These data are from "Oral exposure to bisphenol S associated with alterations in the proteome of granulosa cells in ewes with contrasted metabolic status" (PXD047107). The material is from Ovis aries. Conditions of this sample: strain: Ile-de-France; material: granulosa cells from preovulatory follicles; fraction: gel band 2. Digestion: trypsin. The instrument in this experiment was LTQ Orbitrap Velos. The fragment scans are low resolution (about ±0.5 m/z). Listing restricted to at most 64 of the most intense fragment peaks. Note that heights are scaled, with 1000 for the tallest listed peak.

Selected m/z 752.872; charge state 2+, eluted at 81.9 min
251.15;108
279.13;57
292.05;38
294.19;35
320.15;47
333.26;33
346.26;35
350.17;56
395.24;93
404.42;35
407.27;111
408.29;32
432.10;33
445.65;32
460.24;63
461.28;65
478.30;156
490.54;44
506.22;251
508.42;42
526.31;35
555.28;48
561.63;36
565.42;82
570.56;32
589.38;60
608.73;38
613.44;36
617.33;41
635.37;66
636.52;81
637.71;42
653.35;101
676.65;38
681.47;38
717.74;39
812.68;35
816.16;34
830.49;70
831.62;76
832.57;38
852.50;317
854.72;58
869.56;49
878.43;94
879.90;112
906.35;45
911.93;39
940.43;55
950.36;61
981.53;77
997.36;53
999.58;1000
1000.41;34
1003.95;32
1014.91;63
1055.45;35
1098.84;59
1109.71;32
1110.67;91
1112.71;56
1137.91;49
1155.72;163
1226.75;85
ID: DYAGVFTDAGLTFK, firm, 99%
Mods: none
Chemical formula: C70H101N15O22
Matched intensity: 63%
Bonds covered: 10 of 13
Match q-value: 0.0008
Order not fixed by the main ion series: D1-Y2, T7-D8, F13-K14
Ion assignments:
| m/z | ion |
|---|---|
| 251.15 | a(2) |
| 279.13 | b(2) |
| 294.19 | y(2) |
| 350.17 | b(3) |
| 395.24 | y(3) |
| 407.27 | b(4) |
| 408.29 | b(4) isotope |
| 478.30 | a(5) |
| 506.22 | b(5) |
| 508.42 | y(4) |
| 565.42 | y(5) |
| 635.37 | b(6)-H2O |
| 636.52 | y(6) |
| 637.71 | y(6) isotope |
| 653.35 | b(6) |
| 852.50 | y(8) |
| 869.56 | b(8) |
| 940.43 | b(9) |
| 981.53 | y(9)-H2O |
| 999.58 | y(9) |
| 1000.41 | y(9) isotope |
| 1110.67 | b(11) |
| 1155.72 | y(11) |
| 1226.75 | y(12) |